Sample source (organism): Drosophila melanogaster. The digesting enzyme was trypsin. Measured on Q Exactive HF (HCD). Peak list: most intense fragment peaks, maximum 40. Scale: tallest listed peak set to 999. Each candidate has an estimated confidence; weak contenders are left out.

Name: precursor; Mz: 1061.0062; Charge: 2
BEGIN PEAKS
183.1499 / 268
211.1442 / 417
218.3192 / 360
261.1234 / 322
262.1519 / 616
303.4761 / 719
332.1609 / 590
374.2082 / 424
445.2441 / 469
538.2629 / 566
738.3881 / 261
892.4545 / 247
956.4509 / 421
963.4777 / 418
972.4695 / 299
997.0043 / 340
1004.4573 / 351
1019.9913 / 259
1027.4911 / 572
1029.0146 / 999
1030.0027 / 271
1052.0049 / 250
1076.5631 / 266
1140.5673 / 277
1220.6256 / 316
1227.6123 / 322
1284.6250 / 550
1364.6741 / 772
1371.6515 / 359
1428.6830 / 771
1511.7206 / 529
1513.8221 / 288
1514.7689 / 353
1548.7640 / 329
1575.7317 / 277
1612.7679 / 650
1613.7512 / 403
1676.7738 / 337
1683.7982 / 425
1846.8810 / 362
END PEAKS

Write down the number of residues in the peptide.
20 amino acid residues.

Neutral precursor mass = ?
2119.998 Da, from (m/z − 1.00728) × 2.

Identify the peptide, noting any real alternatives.
LPYATM(+15.99)GSGSLAAM(+15.99)TVFESR
Assignment confidence: 0.99

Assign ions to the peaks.
183.1499 [a2] | 211.1442 [b2] | 261.1234 [PY internal] | 262.1519 [y2] | 332.1609 [PYA internal] | 374.2082 [b3] | 445.2441 [b4] | 538.2629 [y4] | 738.3881 [y6] | 892.4545 [y8-CH4SO] | 956.4509 [y8] | 972.4695 [y19-CH4SO^2+] | 1004.4573 [y19^2+] | 1027.4911 [y9] | 1052.0049 [parent-H2O^2+] | 1140.5673 [y10] | 1220.6256 [y12-CH4SO] | 1227.6123 [y11] | 1284.6250 [y12] | 1364.6741 [y14-CH4SO] | 1371.6515 [y13] | 1428.6830 [y14] | 1511.7206 [y15-CH4SO] | 1575.7317 [y15] | 1612.7679 [y16-CH4SO] | 1676.7738 [y16] | 1683.7982 [y17-CH4SO]

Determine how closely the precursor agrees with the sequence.
Calc. m/z 1061.0032, error +2.8 ppm.

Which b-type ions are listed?
b2, b3 and b4.

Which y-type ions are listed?
y2, y4, y6, y8, y9, y10, y11, y12, y13, y14, y15, y16 and y19.